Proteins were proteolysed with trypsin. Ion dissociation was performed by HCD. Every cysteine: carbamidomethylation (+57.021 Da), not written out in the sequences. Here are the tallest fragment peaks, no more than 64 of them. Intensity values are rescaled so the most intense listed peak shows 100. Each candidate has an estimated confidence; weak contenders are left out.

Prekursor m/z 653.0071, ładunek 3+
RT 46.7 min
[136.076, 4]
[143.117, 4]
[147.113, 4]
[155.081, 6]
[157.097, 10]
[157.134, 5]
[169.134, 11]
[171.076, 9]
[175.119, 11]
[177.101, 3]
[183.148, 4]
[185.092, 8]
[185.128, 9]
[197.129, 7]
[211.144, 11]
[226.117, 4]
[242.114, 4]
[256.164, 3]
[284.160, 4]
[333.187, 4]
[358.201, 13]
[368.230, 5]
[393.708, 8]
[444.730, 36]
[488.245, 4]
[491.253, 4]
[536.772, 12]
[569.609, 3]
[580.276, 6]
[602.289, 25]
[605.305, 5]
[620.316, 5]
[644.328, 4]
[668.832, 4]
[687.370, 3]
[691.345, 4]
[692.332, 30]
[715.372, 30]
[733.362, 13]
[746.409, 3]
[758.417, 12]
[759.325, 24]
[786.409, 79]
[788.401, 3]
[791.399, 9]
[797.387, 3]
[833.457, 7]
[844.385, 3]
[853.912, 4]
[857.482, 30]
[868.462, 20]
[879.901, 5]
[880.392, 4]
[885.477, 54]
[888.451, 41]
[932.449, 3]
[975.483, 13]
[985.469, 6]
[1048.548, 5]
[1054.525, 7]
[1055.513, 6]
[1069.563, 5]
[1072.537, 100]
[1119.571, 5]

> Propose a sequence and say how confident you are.
1) RAN[+0.9840]TSALAVPSPVSNSASAR (confident)

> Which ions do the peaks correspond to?
m/z 1072.537: y11
m/z 786.409: b8
m/z 885.477: b9
m/z 888.451: y9
m/z 444.730: y9^2
m/z 692.332: y7
m/z 857.482: a9
m/z 715.372: b7
m/z 602.289: b6
m/z 975.483: y10
m/z 758.417: a8
m/z 536.772: y11^2
m/z 175.119: y1
m/z 169.134: int. VP-CO
m/z 157.097: int. PS-CO
m/z 791.399: y8
m/z 185.128: int. AL
m/z 393.708: b8^2
m/z 185.092: int. PS
m/z 1054.525: y11-H2O
m/z 197.129: int. VP
m/z 1055.513: y11-NH3
m/z 157.134: int. AL-CO
m/z 1069.563: b11
m/z 605.305: y6
m/z 284.160: int. VPS
m/z 488.245: y10^2
m/z 333.187: y3
m/z 491.253: y5
m/z 256.164: int. ALA

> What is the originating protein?
Laminin subunit beta-2 (LAMB2, P55268), residues 1346 to 1365.

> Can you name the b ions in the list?
b6, b7, b8, b9 and b11.

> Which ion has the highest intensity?
You are looking at y11 at m/z 1072.537, which corresponds to the last 11 residues (PSPVSNSASAR), charge 1+.

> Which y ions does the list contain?
y1, y3, y5, y6, y7, y8, y9, y10 and y11.